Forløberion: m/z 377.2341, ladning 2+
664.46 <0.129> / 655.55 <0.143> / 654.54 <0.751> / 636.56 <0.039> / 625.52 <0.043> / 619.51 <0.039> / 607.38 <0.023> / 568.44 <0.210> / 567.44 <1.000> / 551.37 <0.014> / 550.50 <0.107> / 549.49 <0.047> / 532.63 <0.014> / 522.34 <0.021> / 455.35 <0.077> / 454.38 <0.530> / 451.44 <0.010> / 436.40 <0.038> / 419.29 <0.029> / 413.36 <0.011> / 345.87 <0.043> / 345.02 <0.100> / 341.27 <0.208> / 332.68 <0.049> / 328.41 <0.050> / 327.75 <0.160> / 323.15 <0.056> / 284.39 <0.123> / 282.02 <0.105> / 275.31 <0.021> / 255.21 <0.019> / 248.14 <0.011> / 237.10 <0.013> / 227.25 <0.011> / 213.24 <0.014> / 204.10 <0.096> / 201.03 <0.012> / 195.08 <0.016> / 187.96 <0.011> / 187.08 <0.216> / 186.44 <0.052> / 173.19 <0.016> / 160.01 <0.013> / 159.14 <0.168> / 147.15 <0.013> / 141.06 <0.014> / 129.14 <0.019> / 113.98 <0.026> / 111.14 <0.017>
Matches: {"VSIIHGK": "confident"}
Chemical formula: C34H60N10O9; Monoisotopic mass: 752.4545 Da; Precursor error: -1.1 ppm; Cleavages seen: 6 of 6; Taxon: Bacillus subtilis; Observed mass: 752.454 Da
Peak labels:
- 159.14: a2
- 187.08: b2
- 204.10: y2
- 284.39: y5²⁺
- 323.15: y3-H2O
- 327.75: y6²⁺
- 341.27: y3
- 436.40: y4-H2O
- 454.38: y4
- 455.35: y4 M+1
- 522.34: a5
- 549.49: y5-H2O
- 550.50: b5
- 551.37: b5 M+1
- 567.44: y5
- 568.44: y5 M+1
- 607.38: b6
- 636.56: y6-H2O
- 654.54: y6
- 655.55: y6 M+1

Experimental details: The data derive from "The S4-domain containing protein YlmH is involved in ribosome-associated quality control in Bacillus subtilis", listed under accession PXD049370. The sample under study is from Bacillus subtilis subsp. subtilis str. 168. The study looks for new ribosome rescue factors in Bacillus subtilis and identifies YlmH as a ribosome-associated quality control factor. Proteomics of anti-FLAG pull-downs (YlmH-FLAG, other tagged proteins and an untagged control) confirmed that YlmH co-purifies with 50S ribosomal subunit proteins. Conditions of this sample: strain: 168; material: cells; medium: LB; extract: anti-FLAG affinity pull-down, in-gel tryptic digest. The peptides come from proteins digested with trypsin. The measurements were made on Q Exactive Plus. Fragments were measured at unit resolution, so match them within 0.5 m/z.